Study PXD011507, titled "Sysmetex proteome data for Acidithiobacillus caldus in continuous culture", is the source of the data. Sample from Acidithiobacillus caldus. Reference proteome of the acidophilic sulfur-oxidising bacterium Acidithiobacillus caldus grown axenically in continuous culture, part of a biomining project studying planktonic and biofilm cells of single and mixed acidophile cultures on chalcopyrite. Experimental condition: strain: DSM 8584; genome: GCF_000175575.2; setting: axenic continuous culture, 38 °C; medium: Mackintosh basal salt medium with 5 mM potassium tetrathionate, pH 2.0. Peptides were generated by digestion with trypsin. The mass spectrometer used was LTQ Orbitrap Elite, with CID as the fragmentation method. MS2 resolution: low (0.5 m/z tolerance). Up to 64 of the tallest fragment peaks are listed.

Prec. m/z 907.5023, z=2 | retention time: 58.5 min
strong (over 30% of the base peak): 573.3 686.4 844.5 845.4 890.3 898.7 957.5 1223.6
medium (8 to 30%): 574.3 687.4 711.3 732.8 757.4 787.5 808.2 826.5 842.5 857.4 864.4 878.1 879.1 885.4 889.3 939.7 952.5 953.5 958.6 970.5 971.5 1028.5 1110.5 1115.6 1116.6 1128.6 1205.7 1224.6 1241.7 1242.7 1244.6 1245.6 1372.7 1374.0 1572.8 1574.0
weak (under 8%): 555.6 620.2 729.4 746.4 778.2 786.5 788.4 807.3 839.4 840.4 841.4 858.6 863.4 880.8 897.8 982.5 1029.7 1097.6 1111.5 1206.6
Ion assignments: 573.3 is y5, 686.4 is y6, 787.5 is y7, 844.5 is y8, 957.5 is y9, 1028.5 is y10, 1115.6 is y11, 1244.6 is y12, 1372.7 is y13, 1572.8 is y15, 786.5 is b7, 857.4 is b8, 970.5 is b9, 1128.6 is b11, 1241.7 is b12, 826.5 is y8-H2O, 1097.6 is y11-H2O, 839.4 is b8-H2O, 952.5 is b9-H2O, 1110.5 is b11-H2O, 1223.6 is b12-H2O, 898.7 is parent-H2O(2+), 574.3 is y5+i, 687.4 is y6+i, 788.4 is y7+i, 845.4 is y8+i, 958.6 is y9+i, 971.5 is b9+i, 1029.7 is y10+i, 1116.6 is y11+i, 1242.7 is b12+i, 1245.6 is y12+i, 1574.0 is y15+i
Peptide candidates:
- LQSLQESALGTLPSELK: very strong
Mods: none
Molecular formula: C79H136N20O28
Precursor mass error: +3.7 ppm
Precursor neutral mass: 1812.990 Da
Order taken from the database: L1-Q2, S3-L4, P13-K17